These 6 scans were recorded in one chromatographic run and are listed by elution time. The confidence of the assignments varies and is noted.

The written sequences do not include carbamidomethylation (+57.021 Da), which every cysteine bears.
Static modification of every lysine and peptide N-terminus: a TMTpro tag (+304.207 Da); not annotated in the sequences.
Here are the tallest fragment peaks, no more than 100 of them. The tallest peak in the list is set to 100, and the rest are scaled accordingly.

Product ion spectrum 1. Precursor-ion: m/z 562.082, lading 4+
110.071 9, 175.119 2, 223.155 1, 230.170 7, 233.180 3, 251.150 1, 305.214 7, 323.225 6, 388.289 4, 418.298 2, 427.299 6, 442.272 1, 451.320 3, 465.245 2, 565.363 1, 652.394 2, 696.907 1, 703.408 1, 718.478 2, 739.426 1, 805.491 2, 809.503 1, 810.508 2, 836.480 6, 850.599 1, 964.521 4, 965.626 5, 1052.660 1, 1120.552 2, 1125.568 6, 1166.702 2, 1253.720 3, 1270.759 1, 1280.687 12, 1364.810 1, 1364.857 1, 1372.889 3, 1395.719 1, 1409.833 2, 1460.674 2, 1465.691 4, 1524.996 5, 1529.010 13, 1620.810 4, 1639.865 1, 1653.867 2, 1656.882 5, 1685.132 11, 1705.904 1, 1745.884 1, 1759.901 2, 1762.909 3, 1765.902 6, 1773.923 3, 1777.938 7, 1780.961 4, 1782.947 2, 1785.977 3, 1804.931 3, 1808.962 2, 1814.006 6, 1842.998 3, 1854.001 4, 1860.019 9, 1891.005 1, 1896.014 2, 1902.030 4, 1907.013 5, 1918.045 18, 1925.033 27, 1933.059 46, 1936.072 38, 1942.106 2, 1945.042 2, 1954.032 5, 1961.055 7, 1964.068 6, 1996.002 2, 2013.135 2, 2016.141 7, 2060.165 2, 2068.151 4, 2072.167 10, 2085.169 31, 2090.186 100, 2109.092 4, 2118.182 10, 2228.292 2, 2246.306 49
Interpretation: LKDSNSRPSSNK [90%]
Molecular formula: C77[13C]21H168N22[15N]6O30
Backbone bonds with an ion: 10 of 11
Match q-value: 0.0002
Neutral mass: 2244.299 Da
Labelled peaks:
| m/z | ion |
|---|---|
| 305.214 | whole tag |
| 418.298 | b1 |
| 451.320 | y1 |
| 565.363 | y2 |
| 652.394 | y3 |
| 696.907 | b7-NH3++ |
| 739.426 | y4 |
| 836.480 | y5 |
| 850.599 | b2 |
| 965.626 | b3 |
| 1052.660 | b4 |
| 1166.702 | b5 |
| 1280.687 | y9 |
| 1395.719 | y10 |
| 1409.833 | b7 |

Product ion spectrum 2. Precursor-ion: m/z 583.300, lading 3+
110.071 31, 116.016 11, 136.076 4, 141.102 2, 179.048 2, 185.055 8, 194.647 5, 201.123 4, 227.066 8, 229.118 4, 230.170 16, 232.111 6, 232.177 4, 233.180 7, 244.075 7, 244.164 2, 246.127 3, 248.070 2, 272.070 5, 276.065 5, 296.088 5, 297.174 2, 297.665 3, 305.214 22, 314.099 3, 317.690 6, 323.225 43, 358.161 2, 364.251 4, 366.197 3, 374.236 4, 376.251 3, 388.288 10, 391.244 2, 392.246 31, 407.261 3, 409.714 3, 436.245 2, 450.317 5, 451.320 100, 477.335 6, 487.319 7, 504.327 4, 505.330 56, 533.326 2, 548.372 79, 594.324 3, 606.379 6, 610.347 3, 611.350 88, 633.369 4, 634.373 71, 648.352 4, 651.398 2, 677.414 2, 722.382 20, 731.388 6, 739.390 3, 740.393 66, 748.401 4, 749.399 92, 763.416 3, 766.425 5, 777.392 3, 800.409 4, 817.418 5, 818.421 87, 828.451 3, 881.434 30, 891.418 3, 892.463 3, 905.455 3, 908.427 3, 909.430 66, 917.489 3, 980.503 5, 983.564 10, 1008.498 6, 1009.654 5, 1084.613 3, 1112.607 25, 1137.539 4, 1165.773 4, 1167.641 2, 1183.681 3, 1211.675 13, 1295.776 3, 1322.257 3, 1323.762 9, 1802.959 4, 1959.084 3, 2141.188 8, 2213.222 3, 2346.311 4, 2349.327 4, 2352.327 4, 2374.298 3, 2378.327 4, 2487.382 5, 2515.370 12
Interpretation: SLEDCVECK [99%]
Molecular formula: C60[13C]14H124N14[15N]4O25S2
Backbone bonds with an ion: 8 of 8
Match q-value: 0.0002
Neutral mass: 1746.878 Da
Labelled peaks:
| m/z | ion |
|---|---|
| 201.123 | int(VE-CO) |
| 229.118 | int(VE) |
| 248.070 | int(DC-CO) |
| 276.065 | int(DC) |
| 297.665 | y2-NH3++ |
| 305.214 | whole tag |
| 358.161 | int(LED) |
| 364.251 | a1 |
| 392.246 | b1 |
| 451.320 | y1 |
| 477.335 | a2 |
| 487.319 | b2-H2O |
| 505.330 | b2 |
| 594.324 | y2-NH3 |
| 606.379 | a3 |
| 611.350 | y2 |
| 634.373 | b3 |
| 722.382 | y3-H2O |
| 731.388 | b4-H2O |
| 740.393 | y3 |
| 749.399 | b4 |
| 881.434 | a5 |
| 891.418 | b5-H2O |
| 909.430 | b5 |
| 980.503 | a6 |
| 1008.498 | b6 |
| 1137.539 | b7 |

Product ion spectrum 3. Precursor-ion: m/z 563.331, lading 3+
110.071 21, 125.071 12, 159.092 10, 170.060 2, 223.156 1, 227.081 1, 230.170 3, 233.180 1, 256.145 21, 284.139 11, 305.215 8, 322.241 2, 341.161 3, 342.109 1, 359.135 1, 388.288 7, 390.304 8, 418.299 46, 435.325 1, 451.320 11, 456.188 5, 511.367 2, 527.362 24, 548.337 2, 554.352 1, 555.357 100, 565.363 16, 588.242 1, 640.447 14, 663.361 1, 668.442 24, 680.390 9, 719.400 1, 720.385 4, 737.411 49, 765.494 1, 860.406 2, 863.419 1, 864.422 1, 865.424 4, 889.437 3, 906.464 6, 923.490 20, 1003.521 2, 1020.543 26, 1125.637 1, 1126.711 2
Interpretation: LHIPWGDNK [99%]
Molecular formula: C66[13C]14H124N16[15N]4O19
Backbone bonds with an ion: 8 of 8
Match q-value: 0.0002
Neutral mass: 1686.971 Da
Labelled peaks:
| m/z | ion |
|---|---|
| 110.071 | imm H |
| 159.092 | imm W |
| 256.145 | int(PW-CO) |
| 284.139 | int(PW) |
| 305.215 | whole tag |
| 341.161 | int(PWG) |
| 359.135 | int(WGD) |
| 390.304 | a1 |
| 418.299 | b1 |
| 451.320 | y1 |
| 456.188 | int(PWGD) |
| 527.362 | a2 |
| 548.337 | y2-NH3 |
| 555.357 | b2 |
| 565.363 | y2 |
| 640.447 | a3 |
| 663.361 | y3-NH3 |
| 668.442 | b3 |
| 680.390 | y3 |
| 719.400 | y4-H2O |
| 720.385 | y4-NH3 |
| 737.411 | y4 |
| 765.494 | b4 |
| 906.464 | y5-NH3 |
| 923.490 | y5 |
| 1003.521 | y6-NH3 |
| 1020.543 | y6 |

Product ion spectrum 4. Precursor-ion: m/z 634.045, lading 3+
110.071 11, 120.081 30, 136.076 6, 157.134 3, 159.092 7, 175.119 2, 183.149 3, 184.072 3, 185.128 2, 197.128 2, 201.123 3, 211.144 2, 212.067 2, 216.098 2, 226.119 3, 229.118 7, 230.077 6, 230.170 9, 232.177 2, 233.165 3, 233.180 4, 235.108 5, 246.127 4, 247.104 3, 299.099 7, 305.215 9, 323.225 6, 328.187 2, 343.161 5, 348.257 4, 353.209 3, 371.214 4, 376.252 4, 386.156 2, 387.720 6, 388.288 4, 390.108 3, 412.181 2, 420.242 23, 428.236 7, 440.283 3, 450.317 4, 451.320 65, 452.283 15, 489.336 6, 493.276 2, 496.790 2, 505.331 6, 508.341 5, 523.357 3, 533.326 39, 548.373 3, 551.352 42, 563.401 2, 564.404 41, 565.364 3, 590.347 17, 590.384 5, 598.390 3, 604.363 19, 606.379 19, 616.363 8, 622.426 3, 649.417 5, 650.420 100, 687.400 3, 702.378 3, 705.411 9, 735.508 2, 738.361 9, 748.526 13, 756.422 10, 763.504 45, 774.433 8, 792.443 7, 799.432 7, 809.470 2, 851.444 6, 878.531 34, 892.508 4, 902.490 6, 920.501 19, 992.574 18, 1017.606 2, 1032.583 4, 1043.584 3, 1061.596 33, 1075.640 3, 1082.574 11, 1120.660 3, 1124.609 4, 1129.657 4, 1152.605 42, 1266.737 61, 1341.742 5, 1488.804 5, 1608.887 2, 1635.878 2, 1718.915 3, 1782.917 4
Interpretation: FVVIDNCIALK [99%]
Molecular formula: C75[13C]14H148N16[15N]4O22S
Backbone bonds with an ion: 9 of 10
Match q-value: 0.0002
Neutral mass: 1899.113 Da
Labelled peaks:
| m/z | ion |
|---|---|
| 120.081 | imm F |
| 157.134 | int(IA-CO) |
| 185.128 | int(IA) |
| 201.123 | int(ID-CO) |
| 229.118 | int(ID) |
| 230.077 | int(DN) |
| 305.215 | whole tag |
| 328.187 | int(VID) |
| 343.161 | int(IDN) |
| 390.108 | int(DNC) |
| 451.320 | y1 |
| 452.283 | b1 |
| 523.357 | a2 |
| 551.352 | b2 |
| 564.404 | y2 |
| 622.426 | a3 |
| 650.420 | b3 |
| 735.508 | a4 |
| 748.526 | y4 |
| 763.504 | b4 |
| 878.531 | b5 |
| 992.574 | b6 |
| 1124.609 | a7 |
| 1152.605 | b7 |

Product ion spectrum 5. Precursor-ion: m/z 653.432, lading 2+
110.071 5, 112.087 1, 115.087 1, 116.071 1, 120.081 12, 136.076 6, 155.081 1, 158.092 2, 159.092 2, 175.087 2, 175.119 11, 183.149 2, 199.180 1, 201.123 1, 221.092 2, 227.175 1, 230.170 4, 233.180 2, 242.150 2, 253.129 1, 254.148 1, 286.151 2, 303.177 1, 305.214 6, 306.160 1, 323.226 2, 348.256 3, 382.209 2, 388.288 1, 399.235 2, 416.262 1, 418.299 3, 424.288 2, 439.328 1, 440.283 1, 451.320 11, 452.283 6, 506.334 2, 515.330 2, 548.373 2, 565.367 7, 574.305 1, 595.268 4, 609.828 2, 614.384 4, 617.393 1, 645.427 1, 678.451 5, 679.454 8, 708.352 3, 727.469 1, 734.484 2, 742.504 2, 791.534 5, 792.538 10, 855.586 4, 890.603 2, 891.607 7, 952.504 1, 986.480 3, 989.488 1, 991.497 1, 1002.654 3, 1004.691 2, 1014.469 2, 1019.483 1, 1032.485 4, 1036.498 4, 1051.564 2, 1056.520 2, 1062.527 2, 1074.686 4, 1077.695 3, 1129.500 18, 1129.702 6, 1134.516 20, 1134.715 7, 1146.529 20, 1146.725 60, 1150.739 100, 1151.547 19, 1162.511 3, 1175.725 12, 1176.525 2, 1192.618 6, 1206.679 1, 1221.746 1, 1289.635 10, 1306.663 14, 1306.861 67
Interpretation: FLLLVLQR [75%]; alternatively FIILVLQR [15%]
I/L variants: identical fragment masses.
Neutral mass: 1304.849 Da
Labelled peaks (top candidate):
| m/z | ion |
|---|---|
| 112.087 | imm R-NH3 |
| 120.081 | imm F |
| 158.092 | y1-NH3 |
| 175.119 | y1 |
| 286.151 | y2-NH3 |
| 303.177 | y2 |
| 305.214 | whole tag |
| 399.235 | y3-NH3 |
| 416.262 | y3 |
| 424.288 | a1 |
| 452.283 | b1 |
| 515.330 | y4 |
| 565.367 | b2 |
| 678.451 | b3 |
| 791.534 | b4 |
| 890.603 | b5 |

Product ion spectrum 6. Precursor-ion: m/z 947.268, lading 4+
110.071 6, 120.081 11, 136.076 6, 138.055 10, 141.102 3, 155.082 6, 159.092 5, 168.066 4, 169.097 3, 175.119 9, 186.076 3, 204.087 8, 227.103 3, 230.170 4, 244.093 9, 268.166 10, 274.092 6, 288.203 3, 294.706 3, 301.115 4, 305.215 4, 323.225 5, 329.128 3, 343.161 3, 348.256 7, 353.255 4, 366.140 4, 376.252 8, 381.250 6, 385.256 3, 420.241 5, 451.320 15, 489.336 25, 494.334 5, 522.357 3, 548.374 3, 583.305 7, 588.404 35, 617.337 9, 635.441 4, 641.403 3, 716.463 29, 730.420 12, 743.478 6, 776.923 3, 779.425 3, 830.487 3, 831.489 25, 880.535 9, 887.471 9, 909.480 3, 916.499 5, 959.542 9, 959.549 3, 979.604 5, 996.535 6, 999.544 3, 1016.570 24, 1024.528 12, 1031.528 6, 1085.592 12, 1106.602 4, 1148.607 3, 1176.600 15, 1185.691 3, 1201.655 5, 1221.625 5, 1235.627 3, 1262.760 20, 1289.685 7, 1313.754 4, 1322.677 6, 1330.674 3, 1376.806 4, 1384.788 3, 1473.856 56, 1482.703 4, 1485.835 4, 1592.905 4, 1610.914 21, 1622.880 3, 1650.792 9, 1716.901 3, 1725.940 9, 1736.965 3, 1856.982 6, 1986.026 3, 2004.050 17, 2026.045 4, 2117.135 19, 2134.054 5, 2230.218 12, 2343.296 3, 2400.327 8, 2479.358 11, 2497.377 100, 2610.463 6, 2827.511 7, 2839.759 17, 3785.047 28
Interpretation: AIVQDQGCLPGLILFMDHPNPSVVHSALLALR [99%]
Molecular formula: C164[13C]7H278N44[15N]2O46S2
Backbone bonds with an ion: 25 of 31
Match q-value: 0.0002
Neutral mass: 3785.043 Da
Labelled peaks:
| m/z | ion |
|---|---|
| 110.071 | imm H |
| 120.081 | imm F |
| 155.082 | int(PG) |
| 175.119 | y1 |
| 244.093 | int(QD) |
| 268.166 | int(LPG) |
| 288.203 | y2 |
| 301.115 | int(DQG) |
| 305.215 | whole tag |
| 343.161 | int(VQD) |
| 348.256 | a1 |
| 376.252 | b1 |
| 381.250 | int(LPGL) |
| 489.336 | b2 |
| 494.334 | int(PGLIL) |
| 588.404 | b3 |
| 641.403 | int(PGLILF) |
| 716.463 | b4 |
| 743.478 | y7 |
| 831.489 | b5 |
| 880.535 | y8 |
| 959.549 | b6 |
| 979.604 | y9 |
| 999.544 | b7-NH3 |
| 1016.570 | b7 |
| 1106.602 | y20-H2O++ |
| 1148.607 | a8 |
| 1176.600 | b8 |
| 1262.760 | y12 |
| 1289.685 | b9 |
| 1376.806 | y13 |
| 1473.856 | y14 |
| 1592.905 | y15-H2O |
| 1610.914 | y15 |
| 1725.940 | y16 |
| 1856.982 | y17 |
| 1986.026 | y18-H2O |
| 2004.050 | y18 |
| 2117.135 | y19 |
| 2230.218 | y20 |
| 2343.296 | y21 |
| 2400.327 | y22 |
| 2479.358 | y23-H2O |
| 2497.377 | y23 |
| 2610.463 | y24 |
| 2827.511 | y26 |

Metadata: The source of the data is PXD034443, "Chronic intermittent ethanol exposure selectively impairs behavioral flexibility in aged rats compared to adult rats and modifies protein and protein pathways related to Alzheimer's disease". The biological source of the sample is Rattus norvegicus. Sample conditions: material: hippocampus; time: young adult (8 weeks old at start); tmt mix: ethanol gavage and water gavage rats; fraction: 16. Cleaved with trypsin. Spectra from Q Exactive HF.